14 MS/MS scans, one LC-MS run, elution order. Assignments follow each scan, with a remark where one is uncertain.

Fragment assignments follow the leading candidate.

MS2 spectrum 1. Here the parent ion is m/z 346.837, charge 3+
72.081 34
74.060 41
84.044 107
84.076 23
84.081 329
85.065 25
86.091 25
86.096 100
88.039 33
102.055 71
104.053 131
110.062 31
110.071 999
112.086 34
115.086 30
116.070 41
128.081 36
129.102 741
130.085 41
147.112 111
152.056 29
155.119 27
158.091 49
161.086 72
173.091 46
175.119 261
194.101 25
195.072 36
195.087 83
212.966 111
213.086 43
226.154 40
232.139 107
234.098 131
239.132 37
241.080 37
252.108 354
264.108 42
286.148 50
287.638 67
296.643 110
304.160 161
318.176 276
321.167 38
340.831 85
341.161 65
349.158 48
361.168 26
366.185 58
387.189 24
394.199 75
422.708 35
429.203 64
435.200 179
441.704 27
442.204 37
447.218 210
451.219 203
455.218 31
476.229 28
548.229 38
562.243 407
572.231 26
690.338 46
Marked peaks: 175.12 is y1, 304.16 is y2, 447.22 is y3, 562.24 is y4, 690.34 is y5, 394.20 is y6^2, 422.71 is y7^2, 451.22 is y8^2, 195.09 is b2, 252.11 is b3, 349.16 is b4, 239.13 is b5^2, 296.64 is b6^2, 158.09 is y1-NH3, 286.15 is y2-H2O, 429.20 is y3-H2O, 234.10 is b3-H2O, 287.64 is b6-H2O^2, 321.17 is a4, 340.83 is p-H2O^3, 341.16 is p-NH3^3, 226.15 is internal-PK, 84.04 is Imm-E-H2O, 84.08 is Imm-K-NH3, 88.04 is Imm-D, 102.06 is Imm-E, 110.07 is Imm-H, 112.09 is Imm-R-NH3
Potential peptides:
1. HGGPKDE(me)ER - 50%
2. HGGPKDEE(me)R - 40%
Localization is not certain.

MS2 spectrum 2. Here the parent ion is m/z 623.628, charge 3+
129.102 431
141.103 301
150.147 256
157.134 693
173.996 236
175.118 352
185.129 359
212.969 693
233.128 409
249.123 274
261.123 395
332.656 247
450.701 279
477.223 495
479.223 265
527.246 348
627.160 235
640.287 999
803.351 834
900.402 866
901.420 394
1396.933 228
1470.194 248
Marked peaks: 175.12 is y1, 477.22 is y3, 640.29 is y4, 803.35 is y5, 900.40 is y6, 450.70 is y6^2, 185.13 is b2, 157.13 is a2, 233.13 is internal-PY-CO, 261.12 is internal-PY
Potential peptides:
1. ALEQKPDDAPYYC(pam)QR via the M+1 peak - 90%
Modifications: propionamide on C13
Formula: C81H122N22O27S
Matched intensity: 58%
Organism: Bos taurus

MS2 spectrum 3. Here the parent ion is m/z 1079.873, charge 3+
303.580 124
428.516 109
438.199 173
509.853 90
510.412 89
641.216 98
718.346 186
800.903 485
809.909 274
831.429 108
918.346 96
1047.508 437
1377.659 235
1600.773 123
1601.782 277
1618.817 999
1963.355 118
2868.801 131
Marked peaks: 1618.82 is b16, 809.91 is b16^2, 1377.66 is y12-NH3, 1600.77 is b16-H2O, 1601.78 is b16-NH3, 800.90 is b16-H2O^2
Potential peptides:
1. GHLPLGQSNSC(pam)GSVLPHSLATMTKDSESRR via the M+1 peak - 45%
2. MDM(ox)VNHTIQSFRPYLKEHSIQYERAK - 5%
3. something else - 50%
More than one sequence is compatible with the scan.

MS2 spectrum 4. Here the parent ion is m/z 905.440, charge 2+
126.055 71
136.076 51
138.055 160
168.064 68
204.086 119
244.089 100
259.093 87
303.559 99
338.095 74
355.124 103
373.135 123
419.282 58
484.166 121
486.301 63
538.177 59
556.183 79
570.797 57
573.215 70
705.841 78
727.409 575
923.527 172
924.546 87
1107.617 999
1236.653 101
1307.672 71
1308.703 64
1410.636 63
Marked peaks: 486.30 is y4, 727.41 is y7, 923.53 is y9, 1107.62 is y11, 1236.65 is y12, 1307.67 is y13, 244.09 is b2, 373.14 is b3, 573.22 is b5, 355.12 is b3-H2O, 484.17 is b4-H2O, 556.18 is b5-NH3, 259.09 is internal-EE
Potential peptides:
1. ENEEAEPSPVPGSPTLR via the M+1 peak - 99%
Modifications: none
Formula: C76H121N21O30
Matched intensity: 71%
Organism: Bos taurus

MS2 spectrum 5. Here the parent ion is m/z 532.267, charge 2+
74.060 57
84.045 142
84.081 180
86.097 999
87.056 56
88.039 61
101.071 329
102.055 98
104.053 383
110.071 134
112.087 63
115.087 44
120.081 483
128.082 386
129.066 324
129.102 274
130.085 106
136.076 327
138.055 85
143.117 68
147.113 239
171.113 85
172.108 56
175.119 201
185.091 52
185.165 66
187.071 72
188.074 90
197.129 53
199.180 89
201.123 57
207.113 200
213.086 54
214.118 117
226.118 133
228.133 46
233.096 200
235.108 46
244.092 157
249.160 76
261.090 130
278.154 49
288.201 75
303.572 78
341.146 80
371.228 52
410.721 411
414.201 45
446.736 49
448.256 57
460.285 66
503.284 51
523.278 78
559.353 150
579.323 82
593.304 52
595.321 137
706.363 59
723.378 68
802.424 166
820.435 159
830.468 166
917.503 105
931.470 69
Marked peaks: 147.11 is y1, 278.15 is y2, 448.26 is y4, 595.32 is y5, 723.38 is y6, 820.44 is y7, 410.72 is y7^2, 129.07 is b2, 244.09 is b3, 341.15 is b4, 129.10 is y1-H2O, 130.09 is y1-NH3, 706.36 is y6-NH3, 101.07 is a2, 143.12 is internal-GL-CO, 171.11 is internal-GL, 185.09 is internal-DP-CO, 187.07 is internal-AD, 213.09 is internal-DP, 226.12 is internal-PQ, 84.05 is Imm-Q-NH3, 84.08 is Imm-K-NH3, 86.10 is Imm-L/I, 88.04 is Imm-D, 104.05 is Imm-M, 120.08 is Imm-F
Potential peptides:
1. GADPQFGLMK - 99%
Modifications: none
Formula: C47H74N12O14S
Matched intensity: 57%
Organism: Bos taurus

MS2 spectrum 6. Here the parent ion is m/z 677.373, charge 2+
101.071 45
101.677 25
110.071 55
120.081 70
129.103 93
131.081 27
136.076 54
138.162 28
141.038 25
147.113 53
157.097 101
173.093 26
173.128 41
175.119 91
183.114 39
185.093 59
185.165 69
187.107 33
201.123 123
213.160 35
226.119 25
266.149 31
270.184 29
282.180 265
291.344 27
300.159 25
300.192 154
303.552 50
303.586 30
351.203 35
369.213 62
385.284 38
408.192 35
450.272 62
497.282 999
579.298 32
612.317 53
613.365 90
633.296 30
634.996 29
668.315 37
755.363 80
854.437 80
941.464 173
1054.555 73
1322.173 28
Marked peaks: 175.12 is y1, 497.28 is y4, 612.32 is y5, 755.36 is y6, 854.44 is y7, 941.46 is y8, 1054.56 is y9, 201.12 is b2, 300.19 is b3, 183.11 is b2-H2O, 282.18 is b3-H2O, 173.13 is a2, 185.17 is internal-VI-CO, 187.11 is internal-SV, 213.16 is internal-VI, 226.12 is internal-PQ, 101.07 is Imm-Q
Potential peptides:
1. LSVISVE(me)DPPQR - 90%
Modifications: methylation on E7
Formula: C59H100N16O20
Matched intensity: 65%

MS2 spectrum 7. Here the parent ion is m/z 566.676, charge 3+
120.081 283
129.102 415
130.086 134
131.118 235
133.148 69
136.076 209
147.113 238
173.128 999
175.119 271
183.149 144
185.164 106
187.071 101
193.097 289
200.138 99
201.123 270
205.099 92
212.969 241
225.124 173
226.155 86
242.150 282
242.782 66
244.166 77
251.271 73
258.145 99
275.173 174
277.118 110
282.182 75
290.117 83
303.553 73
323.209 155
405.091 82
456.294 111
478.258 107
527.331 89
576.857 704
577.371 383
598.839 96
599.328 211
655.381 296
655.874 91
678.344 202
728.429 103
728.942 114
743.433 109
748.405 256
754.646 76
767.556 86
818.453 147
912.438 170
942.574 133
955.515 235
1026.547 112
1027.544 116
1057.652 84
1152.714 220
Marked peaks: 147.11 is y1, 275.17 is y2, 743.43 is y6, 942.57 is y8, 1152.71 is y10, 576.86 is y10^2, 728.43 is y13^2, 242.15 is b2, 598.84 is b11^2, 655.38 is b12^2, 129.10 is y1-H2O, 130.09 is y1-NH3, 258.15 is y2-NH3, 225.12 is b2-NH3, 282.18 is internal-PLA, 120.08 is Imm-F
Potential peptides:
1. IQFGVPLAKNQLIQK via the M+1 peak - 99%
Modifications: none
Formula: C79H133N21O20
Matched intensity: 35%
Organism: Bos taurus

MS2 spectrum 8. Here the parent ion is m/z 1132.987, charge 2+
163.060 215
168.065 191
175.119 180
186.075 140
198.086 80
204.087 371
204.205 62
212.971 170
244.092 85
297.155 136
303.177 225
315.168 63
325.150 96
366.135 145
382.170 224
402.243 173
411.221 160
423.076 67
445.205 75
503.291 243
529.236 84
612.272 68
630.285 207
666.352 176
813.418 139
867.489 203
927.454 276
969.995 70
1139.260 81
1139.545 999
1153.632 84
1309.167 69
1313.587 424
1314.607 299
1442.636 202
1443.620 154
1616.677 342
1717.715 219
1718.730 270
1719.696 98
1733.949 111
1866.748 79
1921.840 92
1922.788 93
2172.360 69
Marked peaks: 175.12 is y1, 303.18 is y2, 402.24 is y3, 503.29 is y4, 666.35 is y5, 813.42 is y6, 927.45 is y7, 1139.55 is y9, 1313.59 is y10, 1442.64 is y11, 1616.68 is y12, 1717.72 is y13, 1921.84 is y15, 244.09 is b3, 325.15 is b4-H2O, 382.17 is b5-H2O, 529.24 is b6-H2O, 630.29 is b7-H2O, 1718.73 is y13 isotope
Potential peptides:
1. EGGVGFTC(pam)EC(pam)PDNFYTVQR via the M+1 peak - 99%
Modifications: propionamide on C8 and propionamide on C10
Formula: C97H142N26O33S2
Matched intensity: 58%
Organism: Bos taurus

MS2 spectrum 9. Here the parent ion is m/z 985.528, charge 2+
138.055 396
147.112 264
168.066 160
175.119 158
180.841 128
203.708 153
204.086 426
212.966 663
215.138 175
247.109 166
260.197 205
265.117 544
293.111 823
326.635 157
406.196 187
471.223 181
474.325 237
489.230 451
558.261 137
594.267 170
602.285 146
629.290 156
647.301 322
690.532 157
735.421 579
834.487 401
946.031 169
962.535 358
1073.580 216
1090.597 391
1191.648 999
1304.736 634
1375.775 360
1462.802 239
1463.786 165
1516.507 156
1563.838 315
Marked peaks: 147.11 is y1, 260.20 is y2, 474.33 is y4, 735.42 is y7, 834.49 is y8, 962.54 is y9, 1090.60 is y10, 1191.65 is y11, 1304.74 is y12, 1375.78 is y13, 1462.80 is y14, 1563.84 is y15, 293.11 is b2, 406.20 is b3, 594.27 is b5, 1073.58 is y10-NH3, 489.23 is b4-H2O, 647.30 is b6-H2O, 265.12 is a2, 215.14 is internal-IT
Potential peptides:
1. EYITSALTQQVSSSTLIK via the M+1 peak - 99%
Modifications: none
Formula: C86H145N21O31
Matched intensity: 68%
Organism: Bos taurus

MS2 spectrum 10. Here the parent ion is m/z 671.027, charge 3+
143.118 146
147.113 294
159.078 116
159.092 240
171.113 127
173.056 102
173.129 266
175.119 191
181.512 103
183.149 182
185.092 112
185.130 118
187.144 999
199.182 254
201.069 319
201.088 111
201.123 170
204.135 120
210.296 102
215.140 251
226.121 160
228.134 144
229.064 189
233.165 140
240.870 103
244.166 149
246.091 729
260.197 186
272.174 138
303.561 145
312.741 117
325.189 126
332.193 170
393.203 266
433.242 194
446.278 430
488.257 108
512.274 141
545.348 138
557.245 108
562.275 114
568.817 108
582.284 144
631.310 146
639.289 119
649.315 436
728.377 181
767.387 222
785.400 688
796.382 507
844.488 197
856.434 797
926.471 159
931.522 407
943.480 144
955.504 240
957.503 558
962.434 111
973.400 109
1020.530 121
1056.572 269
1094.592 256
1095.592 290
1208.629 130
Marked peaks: none made
Potential peptides: unknown

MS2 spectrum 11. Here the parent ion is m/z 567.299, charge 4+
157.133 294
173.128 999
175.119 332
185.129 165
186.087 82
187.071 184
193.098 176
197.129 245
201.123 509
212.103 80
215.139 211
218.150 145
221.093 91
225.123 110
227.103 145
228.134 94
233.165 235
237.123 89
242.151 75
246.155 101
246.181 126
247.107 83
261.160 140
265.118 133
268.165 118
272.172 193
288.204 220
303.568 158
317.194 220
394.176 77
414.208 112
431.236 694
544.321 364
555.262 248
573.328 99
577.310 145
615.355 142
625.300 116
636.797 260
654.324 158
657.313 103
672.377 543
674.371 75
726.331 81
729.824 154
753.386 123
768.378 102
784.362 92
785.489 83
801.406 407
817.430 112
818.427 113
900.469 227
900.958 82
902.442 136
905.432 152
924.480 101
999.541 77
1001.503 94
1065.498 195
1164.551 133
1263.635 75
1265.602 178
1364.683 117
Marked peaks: 175.12 is y1, 246.16 is y2, 317.19 is y3, 431.24 is y4, 544.32 is y5, 615.36 is y6, 672.38 is y7, 801.41 is y8, 999.54 is y10, 900.47 is y17^2, 201.12 is b2, 768.38 is b7, 924.48 is b8, 1265.60 is b11, 1364.68 is b12, 414.21 is y4-NH3, 818.43 is y16-NH3^2, 1001.50 is b19-NH3^2, 173.13 is a2, 157.13 is internal-AL-CO, 185.13 is internal-AL, 186.09 is internal-NA, 187.07 is internal-EG, 227.10 is internal-PE, 228.13 is internal-LN, 237.12 is internal-YT-CO, 242.15 is internal-GAL, 247.11 is internal-YT-H2O, 265.12 is internal-YT
Potential peptides:
1. TVYTFVGRPEDVVEGALNAAR via the M+2 peak - 99%
Modifications: none
Formula: C100H158N28O32
Matched intensity: 58%
Organism: Bos taurus

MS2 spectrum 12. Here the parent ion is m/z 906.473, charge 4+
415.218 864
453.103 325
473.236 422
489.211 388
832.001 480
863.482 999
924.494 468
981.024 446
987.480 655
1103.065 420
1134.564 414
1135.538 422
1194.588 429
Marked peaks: 863.48 is y7, 1194.59 is y10, 924.49 is y17^2, 981.02 is y18^2, 1103.07 is y20^2, 987.48 is b9, 1134.56 is b10
Potential peptides:
1. ALLENM(ox)EGLFLAVDEIVDGGVILESDPQQVVHR via the M+1 peak - 60%
2. something else - 40%

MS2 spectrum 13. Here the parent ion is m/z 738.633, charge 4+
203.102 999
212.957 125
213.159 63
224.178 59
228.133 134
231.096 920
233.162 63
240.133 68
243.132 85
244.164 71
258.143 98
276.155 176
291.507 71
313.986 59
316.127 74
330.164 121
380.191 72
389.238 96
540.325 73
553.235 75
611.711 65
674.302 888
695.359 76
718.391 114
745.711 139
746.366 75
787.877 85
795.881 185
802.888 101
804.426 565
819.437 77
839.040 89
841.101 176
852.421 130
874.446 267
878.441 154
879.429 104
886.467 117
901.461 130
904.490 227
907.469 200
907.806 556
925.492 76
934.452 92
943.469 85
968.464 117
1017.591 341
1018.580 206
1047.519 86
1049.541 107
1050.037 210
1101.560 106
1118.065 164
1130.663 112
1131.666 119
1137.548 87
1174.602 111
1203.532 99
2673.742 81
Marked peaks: 276.16 is y2, 389.24 is y3, 718.39 is y6, 904.49 is y8, 1017.59 is y9, 1130.66 is y10, 1049.54 is y18^2, 1118.07 is y19^2, 745.71 is y19^3, 1174.60 is y20^2, 874.45 is y23^3, 907.47 is y24^3, 231.10 is b2, 330.16 is b3, 968.46 is b9, 258.14 is y2-H2O, 203.10 is a2, 243.13 is internal-LE, 380.19 is internal-LEH, 907.81 is y24^3 isotope, 1050.04 is y18^2 isotope, 1131.67 is y10 isotope
Potential peptides:
1. TEVTTALHDMVDQLEHILSVSEILEK via the M+1 peak - 90%
Modifications: none
Formula: C128H212N32O45S
Matched intensity: 52%
Organism: Bos taurus

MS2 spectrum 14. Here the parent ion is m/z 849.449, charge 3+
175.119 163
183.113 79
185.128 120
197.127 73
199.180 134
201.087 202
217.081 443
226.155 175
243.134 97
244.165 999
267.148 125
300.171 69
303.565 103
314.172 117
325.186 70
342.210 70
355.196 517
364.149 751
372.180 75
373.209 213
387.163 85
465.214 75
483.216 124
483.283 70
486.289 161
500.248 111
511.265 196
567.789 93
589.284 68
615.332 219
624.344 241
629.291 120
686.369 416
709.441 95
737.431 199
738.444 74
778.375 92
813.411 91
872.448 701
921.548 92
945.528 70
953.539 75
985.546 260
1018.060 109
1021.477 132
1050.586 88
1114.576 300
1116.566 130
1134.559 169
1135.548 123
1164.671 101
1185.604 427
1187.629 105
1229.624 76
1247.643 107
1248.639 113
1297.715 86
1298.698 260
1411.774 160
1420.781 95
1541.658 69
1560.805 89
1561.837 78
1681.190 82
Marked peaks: 244.17 is y2, 373.21 is y3, 486.29 is y4, 615.33 is y5, 686.37 is y6, 872.45 is y7, 1114.58 is y9, 1185.60 is y10, 1298.70 is y11, 1411.77 is y12, 1018.06 is y18^2, 217.08 is b2, 364.15 is b3, 778.38 is b7, 1021.48 is b9, 1134.56 is b10, 1247.64 is b11, 1560.81 is b14, 226.16 is y2-H2O, 355.20 is y3-H2O, 1229.62 is b11-H2O, 185.13 is internal-LA, 201.09 is internal-AE, 243.13 is internal-EL, 300.17 is internal-WL, 314.17 is internal-LAE, 325.19 is internal-PGLG, 387.16 is internal-WAE, 500.25 is internal-AELW, 511.27 is internal-PGLGW, 624.34 is internal-PGLGWL, 1248.64 is b11 isotope
Potential peptides:
1. TDFFPGLGWLLLAELWAELEPK via the M+1 peak - 99%
Modifications: none
Formula: C125H181N25O32
Matched intensity: 71%
Organism: Bos taurus

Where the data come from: Biological source: Bos taurus. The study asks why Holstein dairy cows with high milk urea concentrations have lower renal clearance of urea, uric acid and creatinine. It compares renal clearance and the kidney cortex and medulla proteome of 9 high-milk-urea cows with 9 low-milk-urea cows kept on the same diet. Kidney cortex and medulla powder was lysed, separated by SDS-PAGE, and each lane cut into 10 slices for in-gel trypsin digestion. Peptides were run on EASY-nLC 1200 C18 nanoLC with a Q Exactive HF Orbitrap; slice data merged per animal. Conditions of this sample: strain: German Holstein; material: kidney cortex and medulla; medium: total mixed ration, 15% crude protein. Proteins were subjected to digestion with trypsin. Acquired on Q Exactive HF.